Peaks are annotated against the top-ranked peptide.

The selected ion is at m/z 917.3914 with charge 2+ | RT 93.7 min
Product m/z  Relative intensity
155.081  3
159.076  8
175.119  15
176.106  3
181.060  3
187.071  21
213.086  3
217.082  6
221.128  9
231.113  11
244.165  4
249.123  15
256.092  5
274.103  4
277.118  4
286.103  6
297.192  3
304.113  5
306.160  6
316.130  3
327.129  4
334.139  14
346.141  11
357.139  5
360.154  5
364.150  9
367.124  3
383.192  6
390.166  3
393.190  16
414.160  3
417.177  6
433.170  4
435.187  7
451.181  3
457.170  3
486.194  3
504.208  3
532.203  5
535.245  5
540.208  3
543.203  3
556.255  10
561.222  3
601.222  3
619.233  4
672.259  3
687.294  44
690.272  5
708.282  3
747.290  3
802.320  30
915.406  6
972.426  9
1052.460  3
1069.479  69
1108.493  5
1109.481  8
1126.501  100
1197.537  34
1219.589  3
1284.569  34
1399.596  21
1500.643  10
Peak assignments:
y1: 175.119
y2: 306.160
y3: 393.190
y4: 556.255
y5: 687.294
y6: 802.320
y7: 915.406
y8: 972.426
y9: 1069.479
y9(2+): 535.245
y10: 1126.501
y11: 1197.537
y12: 1284.569
y13: 1399.596
y14: 1500.643
b2: 187.071
b3: 334.139
b4: 435.187
b7: 708.282
y9-NH3: 1052.460
y10-H2O: 1108.493
y10-NH3: 1109.481
b3-H2O: 316.130
b4-H2O: 417.177
b5-H2O: 532.203
b6-H2O: 619.233
b7-H2O: 690.272
b8-H2O: 747.290
a2: 159.076
int GP: 155.081
int TD: 217.082
int FT-CO: 221.128
int FT-H2O: 231.113
int FT: 249.123
int DSA-H2O: 256.092
int DSA: 274.103
int EF: 277.118
int TDS-H2O: 286.103
int TDS: 304.113
int FTD-H2O: 346.141
int FTD: 364.150
int PGID: 383.192
int FTDS: 451.181
Shortlist:
* GEFTDSAGPGIDMYSMR - confident
PTMs: none
Monoisotopic mass: 1832.7709 Da
Error: -1.5 ppm
Protein: methylmalonate-semialdehyde dehydrogenase (CoA acylating) (mmsA, Q5LRC6)
Location: 121-137
Protein's organism: Ruegeria pomeroyi
Stretches of unproven order: G1-E2

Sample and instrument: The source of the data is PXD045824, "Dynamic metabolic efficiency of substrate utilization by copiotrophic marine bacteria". Organisms in this study: Alteromonas macleodii and Ruegeria pomeroyi DSS-3. Peptides were produced with trypsin as the protease. The peptides were measured on Orbitrap Fusion.